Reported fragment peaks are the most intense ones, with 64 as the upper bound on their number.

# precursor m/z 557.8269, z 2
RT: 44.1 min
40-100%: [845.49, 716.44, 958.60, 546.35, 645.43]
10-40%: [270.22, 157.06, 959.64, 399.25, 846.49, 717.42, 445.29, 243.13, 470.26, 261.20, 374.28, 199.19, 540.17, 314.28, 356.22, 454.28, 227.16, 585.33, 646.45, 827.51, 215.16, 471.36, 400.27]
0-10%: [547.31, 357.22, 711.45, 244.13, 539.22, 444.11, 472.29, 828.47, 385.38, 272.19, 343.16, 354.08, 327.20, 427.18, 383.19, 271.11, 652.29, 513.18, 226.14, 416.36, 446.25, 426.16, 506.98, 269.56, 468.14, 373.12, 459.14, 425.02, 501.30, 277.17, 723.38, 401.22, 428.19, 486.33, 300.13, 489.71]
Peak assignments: 261.20 = y2 +NK | 374.28 = y3 +I | 445.29 = y4 +A | 546.35 = y5 +T | 645.43 = y6 +V | 716.44 = y7 +A | 845.49 = y8 +E | 958.60 = y9 +L | 157.06 = b1 +[Carbamyl]-I | 270.22 = b2 +L | 399.25 = b3 +E | 470.26 = b4 +A | 243.13 = y2-18 | 356.22 = y3-18 | 314.28 = y6-18(2+) | 827.51 = y8-18 | 652.29 = b6-18 | 723.38 = b7-18 | 400.27 = b3 isotope | 446.25 = y4 isotope | 547.31 = y5 isotope | 646.45 = y6 isotope | 717.42 = y7 isotope | 846.49 = y8 isotope | 959.64 = y9 isotope
Shortlist:
- [Carbamyl]-ILEAVTAINK 85%
Formula: C49H87N13O16
Intensity explained: 71%
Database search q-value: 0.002
Measured neutral mass: 1113.639 Da
Order not shown by the fragments: N9-K10

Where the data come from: The sample: organism: enrichment culture (Acetobacterium wieringae and Comamonas sp.); material: cells; medium: H2/bicarbonate minimal medium; treatment: isoprene; time: 10 days. Proteins were subjected to digestion with trypsin. Fragmentation by HCD; spectra measured on Orbitrap Fusion Lumos. Fragment m/z values are accurate only to about 0.5.